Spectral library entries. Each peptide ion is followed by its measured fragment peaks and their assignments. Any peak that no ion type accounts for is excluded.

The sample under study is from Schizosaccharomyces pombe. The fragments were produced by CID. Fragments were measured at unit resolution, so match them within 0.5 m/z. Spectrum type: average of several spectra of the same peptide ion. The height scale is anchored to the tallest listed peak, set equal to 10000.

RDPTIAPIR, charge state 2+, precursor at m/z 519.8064
767.5 <10000> [y7] 511.2 <5947> [p-H2O++] 272.1 <4380> [b2] 768.5 <3572> [y7 13C] 654.4 <1827> [b6] 864.4 <1678> [b8] 255.2 <1230> [b2-NH3] 836.5 <1015> [a8] 175.2 <865> [y1] 368.2 <719> [y3-NH3]
456.3 <612> [y4] 655.4 <548> [b6 13C] 583.3 <525> [b5] 749.4 <513> [y7-H2O] 882.5 <483> [y8] 385.3 <415> [y3] 569.4 <347> [y5] 626.4 <307> [a6] 847.4 <289> [b8-NH3] 637.4 <288> [b6-NH3]
439.3 <242> [y4-NH3] 883.6 <213> [y8 13C]
Estimated confidence: 99%

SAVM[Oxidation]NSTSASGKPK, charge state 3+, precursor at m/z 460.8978
612.0 <10000> [y12++] 408.3 <3401> [y12+++] 562.4 <2681> [y11++] 345.2 <999> [b7-H2O++] 516.3 <627> [y5] 429.3 <520> [y4] 159.2 <418> [b2] 587.4 <335> [y6] 258.2 <265> [b3] 674.4 <255> [y7]
244.1 <199> [y2]
Estimated confidence: 99%

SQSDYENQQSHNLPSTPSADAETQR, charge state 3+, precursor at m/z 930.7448
974.4 <10000> [y9] 909.0 <5474> [b16++] 1259.6 <5068> [y12] 630.5 <4653> [y12++] 1531.8 <3813> [b13] 766.6 <3293> [b13++] 975.4 <3057> [y9 13C] 900.1 <2649> [b16-H2O++] 1288.1 <2125> [y23++] 1041.3 <1943> [y19++]
1187.1 <1675> [y21++] 1260.6 <1501> [y12 13C] 1075.4 <1349> [y10] 604.3 <1204> [y5] 856.0 <1181> [y16++] 1094.4 <1174> [b20++] 1279.1 <953> [y23-H2O++] 719.4 <872> [y6] 812.3 <756> [y15++] 1418.6 <520> [b12]
790.4 <505> [y7] 1715.7 <381> [b15] 815.1 <370> [b14++]
Estimated confidence: 99%

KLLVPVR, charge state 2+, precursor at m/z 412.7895
583.4 <10000> [y5] 696.5 <7637> [y6] 371.3 <3838> [y3] 470.3 <3406> [y4] 697.6 <2800> [y6 13C] 584.5 <2715> [y5 13C] 454.4 <724> [b4] 372.4 <701> [y3 13C] 471.4 <681> [y4 13C] 225.1 <635> [b2-NH3]
337.3 <617> [b3-H2O] 175.1 <597> [y1] 242.1 <459> [b2] 436.4 <451> [b4-H2O] 224.2 <446> [b2-H2O] 650.5 <401> [b6]
Estimated confidence: 99%

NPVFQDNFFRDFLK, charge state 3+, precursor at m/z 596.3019
739.1 <10000> [y11++] 558.5 <5215> [y13+++] 665.6 <3071> [y10++] 601.6 <2681> [y9++] 788.7 <2517> [y12++] 543.9 <1449> [y8++] 656.7 <1259> [y10-H2O++ or y10-NH3++] 837.1 <454> [y13++] 407.4 <349> [y3] 691.1 <306> [b11++]
311.2 <276> [b3] 293.2 <238> [b3-H2O] 678.3 <205> [y5]
Estimated confidence: 99%